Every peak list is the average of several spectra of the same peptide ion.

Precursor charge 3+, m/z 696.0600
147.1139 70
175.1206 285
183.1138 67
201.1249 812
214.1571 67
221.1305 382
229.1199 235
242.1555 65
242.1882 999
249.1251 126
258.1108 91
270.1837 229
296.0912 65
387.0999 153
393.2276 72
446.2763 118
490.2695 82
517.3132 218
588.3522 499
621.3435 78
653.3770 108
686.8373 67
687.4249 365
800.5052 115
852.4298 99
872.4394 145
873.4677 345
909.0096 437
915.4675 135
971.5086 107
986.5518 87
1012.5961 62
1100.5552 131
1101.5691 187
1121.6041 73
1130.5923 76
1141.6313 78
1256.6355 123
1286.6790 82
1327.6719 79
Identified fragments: 175.12 -> y1 | 446.28 -> y4 | 517.31 -> y5 | 588.35 -> y6 | 687.42 -> y7 | 800.51 -> y8 | 909.01 -> y17++ | 270.18 -> b2 | 1286.68 -> b11 | 621.34 -> b5-NH3 | 1121.60 -> b10-H2O | 242.19 -> a2 | 183.11 -> IS-H2O internal | 201.12 -> IS internal | 221.13 -> TF-CO internal | 242.16 -> VAA internal | 249.13 -> TF internal
Top candidate: [+57.0215]-VLPDRIETGTFLVAAAISR (prob. 90%)
Modifications: carbamidomethylation on the N-terminus; Elemental formula: C93H156N26O28; Explained intensity: 65%; From protein: UDP-N-acetylglucosamine 1-carboxyvinyltransferase (murA, P0A749); Protein positions: 228-246; Species: Escherichia coli; Stretches of unproven order: V1-L2, P3-F11, A16-S18

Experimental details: The sample was prepared from Escherichia coli. The experiment used HCD for fragmentation.